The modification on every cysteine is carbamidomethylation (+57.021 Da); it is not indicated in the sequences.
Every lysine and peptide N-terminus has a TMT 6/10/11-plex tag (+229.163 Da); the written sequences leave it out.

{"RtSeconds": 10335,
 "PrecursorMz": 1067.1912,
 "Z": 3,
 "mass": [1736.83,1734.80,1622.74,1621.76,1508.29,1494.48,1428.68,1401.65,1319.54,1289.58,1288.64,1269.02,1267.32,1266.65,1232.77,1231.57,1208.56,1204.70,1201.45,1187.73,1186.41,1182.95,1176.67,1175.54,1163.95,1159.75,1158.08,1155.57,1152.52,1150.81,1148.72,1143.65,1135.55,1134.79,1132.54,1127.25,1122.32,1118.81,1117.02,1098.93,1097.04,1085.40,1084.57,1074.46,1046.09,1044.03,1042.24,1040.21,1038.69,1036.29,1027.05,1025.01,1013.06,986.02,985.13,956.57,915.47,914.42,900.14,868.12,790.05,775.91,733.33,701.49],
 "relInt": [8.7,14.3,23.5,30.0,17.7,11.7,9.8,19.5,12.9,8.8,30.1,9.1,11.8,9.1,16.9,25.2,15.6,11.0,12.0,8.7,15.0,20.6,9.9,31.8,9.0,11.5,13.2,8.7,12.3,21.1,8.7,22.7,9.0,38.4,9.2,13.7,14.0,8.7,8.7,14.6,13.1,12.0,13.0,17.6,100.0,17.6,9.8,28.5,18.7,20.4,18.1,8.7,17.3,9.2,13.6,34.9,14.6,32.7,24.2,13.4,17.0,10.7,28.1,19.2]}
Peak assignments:
y9	914.42
y10	1074.46
y11	1175.54
y12	1288.64
y13	1401.65
y13(2+)	701.49
y15	1621.76
y16	1734.80
y16(2+)	868.12
y18(2+)	985.13
y19(2+)	1042.24
y21(2+)	1208.56
b7	1231.57
b9(2+)	733.33
b10(2+)	790.05
b12(2+)	900.14
b13(2+)	956.57
b14(2+)	1013.06
b16(2+)	1143.65
b17-H2O(2+)	1182.95
y20(2+) or b16-H2O(2+)	1134.79
y9 isotope	915.47
y11 isotope	1176.67
b7 isotope	1232.77
y12 isotope	1289.58
y15 isotope	1622.74
Call: DYEFM[Oxidation]WNPHLGYILTCPSNLGTGLR, highly likely
Mods: oxidation on M5 | Theoretical neutral mass: 3198.5470 Da | Mass error: +1.5 ppm | Share of listed intensity explained: 49% | Bonds covered: 10 of 24 | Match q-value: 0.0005 | Measured neutral mass: 3198.552 Da

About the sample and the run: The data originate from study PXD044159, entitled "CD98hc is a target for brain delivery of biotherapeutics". Material from Homo sapiens was analysed. Brain capillaries lysed in DDM buffer, sonicated, reduced/alkylated, TCA-precipitated, LysC/trypsin digested, TMT 10-plex labelled, pooled, high-pH reversed-phase fractionated into 8 fractions; LC-MS2/MS3 on Orbitrap Fusion. Peptides were produced with trypsin as the protease. Acquisition: CID on Orbitrap Fusion. Low-resolution MS/MS; allow 0.5 m/z on fragment masses.